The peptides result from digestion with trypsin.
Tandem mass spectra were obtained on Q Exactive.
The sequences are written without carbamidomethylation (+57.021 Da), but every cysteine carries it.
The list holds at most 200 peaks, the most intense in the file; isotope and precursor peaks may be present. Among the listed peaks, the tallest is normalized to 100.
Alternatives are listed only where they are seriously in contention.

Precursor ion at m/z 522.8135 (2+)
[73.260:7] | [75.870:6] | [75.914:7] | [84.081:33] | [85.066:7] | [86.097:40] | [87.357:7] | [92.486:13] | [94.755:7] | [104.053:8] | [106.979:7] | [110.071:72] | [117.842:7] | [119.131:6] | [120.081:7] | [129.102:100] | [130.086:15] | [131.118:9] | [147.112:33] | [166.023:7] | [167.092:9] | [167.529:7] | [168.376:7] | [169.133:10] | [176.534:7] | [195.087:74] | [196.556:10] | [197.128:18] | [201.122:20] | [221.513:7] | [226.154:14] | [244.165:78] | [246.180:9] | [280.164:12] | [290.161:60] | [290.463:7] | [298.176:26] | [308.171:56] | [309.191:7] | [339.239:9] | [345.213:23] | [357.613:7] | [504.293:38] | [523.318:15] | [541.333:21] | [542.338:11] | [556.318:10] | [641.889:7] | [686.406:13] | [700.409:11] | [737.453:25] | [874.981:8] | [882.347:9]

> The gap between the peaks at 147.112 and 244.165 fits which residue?
The residue matching the gap of 97.053 is proline (P), residue mass 97.053.

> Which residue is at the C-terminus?
That is lysine (K).

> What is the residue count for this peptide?
Residues: 10.

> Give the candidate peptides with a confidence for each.
HGIPVPVTPK - 0.99

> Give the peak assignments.
y1 at 147.112 | y2 at 244.165 | y3 at 345.213 | y5 at 541.333 | y7 at 737.453 | b2 at 195.087 | b3 at 308.171 | b5 at 504.293 | b7 at 700.409 | y1-H2O at 129.102 | y1-NH3 at 130.086 | y2-H2O at 226.154 | b3-H2O at 290.161 | a2 at 167.092 | PV-CO internal at 169.133 | PV internal at 197.128 | VT internal at 201.122 | PVT-H2O internal at 280.164 | PVT internal at 298.176 | immonium K-NH3 at 84.081 | immonium L/I at 86.097 | immonium H at 110.071 | y5 isotope at 542.338

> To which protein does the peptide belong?
Argininosuccinate synthase (ASS1, A0A671YR20), residues 193 to 202.